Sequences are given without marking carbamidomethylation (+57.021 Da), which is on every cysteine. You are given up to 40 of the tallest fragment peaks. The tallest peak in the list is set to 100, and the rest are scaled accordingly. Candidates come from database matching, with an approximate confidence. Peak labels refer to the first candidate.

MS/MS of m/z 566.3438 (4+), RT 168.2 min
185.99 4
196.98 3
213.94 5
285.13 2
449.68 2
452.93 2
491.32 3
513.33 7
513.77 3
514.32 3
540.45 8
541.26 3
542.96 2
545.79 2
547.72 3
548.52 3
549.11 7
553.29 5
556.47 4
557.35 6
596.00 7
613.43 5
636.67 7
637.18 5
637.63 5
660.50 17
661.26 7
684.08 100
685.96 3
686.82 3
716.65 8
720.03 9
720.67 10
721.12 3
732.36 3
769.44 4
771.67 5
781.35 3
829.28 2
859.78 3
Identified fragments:
y13++: 720.67
y14++ +P: 769.44
y19+++: 660.50
b3 +NVA: 285.13
b6 +AAL: 540.45
b6 isotope: 541.26
Call: NVAAALGKPLSELTVTILAKPR
Conf.: 0.90
Not ruled out: none
Modified residues: none | Formula: C102H180N28O29 | Matched intensity: 16% | Backbone bonds with an ion: 4 of 21 | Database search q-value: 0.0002 | Protein: Fructose-1,6-bisphosphatase 1 class 2 (glpX, P0A9C9) | Residues: 145-166 | Protein's organism: Escherichia coli | Residues the ladder does not order: N1-A3, A4-L6, G7-K8, L10-R22

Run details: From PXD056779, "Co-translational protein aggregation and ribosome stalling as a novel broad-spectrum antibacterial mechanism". The sample was obtained from Escherichia coli. Sample details: material: cells. Peptides were produced with trypsin as the protease. The instrument used was LTQ Orbitrap Elite. MS2 resolution: low (0.5 m/z tolerance).